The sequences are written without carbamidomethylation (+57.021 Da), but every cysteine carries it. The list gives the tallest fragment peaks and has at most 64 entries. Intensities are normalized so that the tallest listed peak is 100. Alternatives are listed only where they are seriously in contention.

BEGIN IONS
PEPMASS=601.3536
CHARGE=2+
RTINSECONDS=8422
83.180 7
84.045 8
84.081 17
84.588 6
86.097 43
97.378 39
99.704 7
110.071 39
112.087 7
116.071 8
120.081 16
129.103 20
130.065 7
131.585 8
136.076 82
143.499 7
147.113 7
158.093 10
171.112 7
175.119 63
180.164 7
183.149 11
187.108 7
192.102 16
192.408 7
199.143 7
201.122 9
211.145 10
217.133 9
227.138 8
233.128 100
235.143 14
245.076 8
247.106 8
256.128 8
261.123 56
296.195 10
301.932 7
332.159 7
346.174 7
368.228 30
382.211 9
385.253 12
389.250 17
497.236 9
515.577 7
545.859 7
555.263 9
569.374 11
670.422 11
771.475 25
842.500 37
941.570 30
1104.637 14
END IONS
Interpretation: PYVATTALPIR
Estimated probability: 99%
Other contenders: none close
Modified residues: none
Monoisotopic mass: 1200.6867 Da
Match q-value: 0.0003
Peptide ends: one end was not made by the enzyme
Order taken from the database: A7-L8, P9-I10
Peak assignments: 175.119: y1+; 385.253: y3+; 569.374: y5+; 670.422: y6+; 771.475: y7+; 842.500: y8+; 941.570: y9+; 1104.637: y10+; 261.123: b2+; 158.093: y1-NH3+; 368.228: y3-NH3+; 233.128: a2+; 171.112: int(VA); 183.149: int(LP-CO); 211.145: int(LP); 86.097: immonium L/I; 112.087: immonium R-NH3; 136.076: immonium Y

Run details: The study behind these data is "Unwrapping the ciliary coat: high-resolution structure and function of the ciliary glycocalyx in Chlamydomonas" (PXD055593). Sample: Chlamydomonas reinhardtii. Experimental condition: strain: M32; genotype: wild type; material: isolated cilia. Peptides were generated by digestion with trypsin. Instrument = Q Exactive HF; fragmentation = HCD.